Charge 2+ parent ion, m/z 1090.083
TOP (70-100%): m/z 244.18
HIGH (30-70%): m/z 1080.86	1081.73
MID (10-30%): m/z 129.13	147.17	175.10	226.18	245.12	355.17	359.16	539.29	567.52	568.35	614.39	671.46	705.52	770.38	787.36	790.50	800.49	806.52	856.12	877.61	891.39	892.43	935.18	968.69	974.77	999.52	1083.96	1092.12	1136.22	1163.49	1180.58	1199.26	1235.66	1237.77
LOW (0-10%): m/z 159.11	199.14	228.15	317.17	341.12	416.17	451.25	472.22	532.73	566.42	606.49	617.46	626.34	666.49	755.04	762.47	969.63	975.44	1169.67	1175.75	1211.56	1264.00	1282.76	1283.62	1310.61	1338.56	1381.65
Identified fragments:
147.17,y1 +K
244.18,y2 +P
359.16,y3 +D
472.22,y4 +I
671.46,y6 +AQ
770.38,y7 +V
968.69,y9 +VV
1180.58,y11 +PD
1283.62,y12 +C
626.34,b5
999.52,b9
1211.56,b11 +PD
606.49,b11(2+)
1310.61,b12 +V
790.50,b15(2+) +VVA
226.18,y2-18
228.15,a2
1282.76,a12
129.13,a1 or y1-18
1080.86,precursor-18(2+)
969.63,y9 13C
Top hit: RVQIEAAQCPDVVVAQIDPK
P(correct): 99%
Molecular formula: C94H159N27O30S
Calculated monoisotopic mass: 2178.1467 Da
Source protein: Gem-associated protein 2 (Gemin2, Q9CQQ4)
Protein positions: 44-63

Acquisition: The origin of the sample is Mus musculus. The sample: strain: TX1072 female embryonic stem cell line or derived clone; material: embryonic stem cell nuclear extract; extract: anti-FLAG immunoprecipitation, on-bead digest. Proteins were subjected to digestion with trypsin. Instrument: Orbitrap Fusion; fragmentation: HCD. Low-resolution MS/MS; allow 0.5 m/z on fragment masses.